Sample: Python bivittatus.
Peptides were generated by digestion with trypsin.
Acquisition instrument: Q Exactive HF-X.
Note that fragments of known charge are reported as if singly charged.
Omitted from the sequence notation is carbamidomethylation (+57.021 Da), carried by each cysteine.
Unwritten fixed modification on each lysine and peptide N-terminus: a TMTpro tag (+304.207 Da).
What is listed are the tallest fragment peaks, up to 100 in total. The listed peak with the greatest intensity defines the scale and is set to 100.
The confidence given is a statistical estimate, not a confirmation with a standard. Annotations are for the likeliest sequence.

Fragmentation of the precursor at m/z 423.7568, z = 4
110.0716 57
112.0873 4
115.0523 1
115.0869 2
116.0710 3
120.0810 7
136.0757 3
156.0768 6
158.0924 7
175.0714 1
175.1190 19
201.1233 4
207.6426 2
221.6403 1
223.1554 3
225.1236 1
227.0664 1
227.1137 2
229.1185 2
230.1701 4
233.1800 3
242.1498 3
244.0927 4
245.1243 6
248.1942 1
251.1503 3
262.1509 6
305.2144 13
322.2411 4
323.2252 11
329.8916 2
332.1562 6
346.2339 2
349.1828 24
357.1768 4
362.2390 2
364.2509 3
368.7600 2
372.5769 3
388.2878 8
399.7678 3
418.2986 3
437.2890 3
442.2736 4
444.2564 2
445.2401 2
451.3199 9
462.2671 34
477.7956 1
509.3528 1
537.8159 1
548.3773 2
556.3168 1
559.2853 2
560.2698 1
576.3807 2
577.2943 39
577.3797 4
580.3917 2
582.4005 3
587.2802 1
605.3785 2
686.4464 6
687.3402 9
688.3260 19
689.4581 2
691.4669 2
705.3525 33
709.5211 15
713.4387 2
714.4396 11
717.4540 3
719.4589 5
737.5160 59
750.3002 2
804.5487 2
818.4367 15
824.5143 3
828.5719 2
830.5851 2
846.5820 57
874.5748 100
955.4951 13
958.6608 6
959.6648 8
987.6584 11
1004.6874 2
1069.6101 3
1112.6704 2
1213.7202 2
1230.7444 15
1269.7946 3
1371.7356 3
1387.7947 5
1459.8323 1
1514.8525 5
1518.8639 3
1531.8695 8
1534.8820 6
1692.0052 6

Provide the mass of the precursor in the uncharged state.
1690.998 Da, from (m/z − 1.00728) × 4.

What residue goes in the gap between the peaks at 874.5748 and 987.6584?
Gap of 113.0836 observed, consistent with residue mass 113.0841 for leucine or isoleucine (L/I).

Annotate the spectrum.
175.1190: y1, 262.1509: y2, 349.1828: y3, 462.2671: y4, 577.2943: y5, 705.3525: y6, 818.4367: y7, 955.4951: y8, 737.5160: b1, 874.5748: b2, 987.6584: b3, 329.8916: b3³⁺, 372.5769: b4³⁺, 1230.7444: b5, 158.0924: y1-NH3, 245.1243: y2-NH3, 332.1562: y3-NH3, 444.2564: y4-H2O, 445.2401: y4-NH3, 559.2853: y5-H2O, 560.2698: y5-NH3, 687.3402: y6-H2O, 688.3260: y6-NH3, 1213.7202: b5-NH3, 709.5211: a1, 846.5820: a2, 959.6648: a3, 1692.0052: parent, 175.0714: int(SS), 201.1233: int(LS), 223.1554: int(HL-CO), 229.1185: int(DL), 242.1498: int(LQ), 244.0927: int(QD), 251.1503: int(HL), 357.1768: int(LQD), 110.0716: Imm-H, 112.0873: Imm-R-NH3, 305.2144: whole tag

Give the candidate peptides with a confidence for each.
KHLQDLSSR [0.99]

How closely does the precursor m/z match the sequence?
We calculate m/z 423.7567, so the error is +0.3 ppm.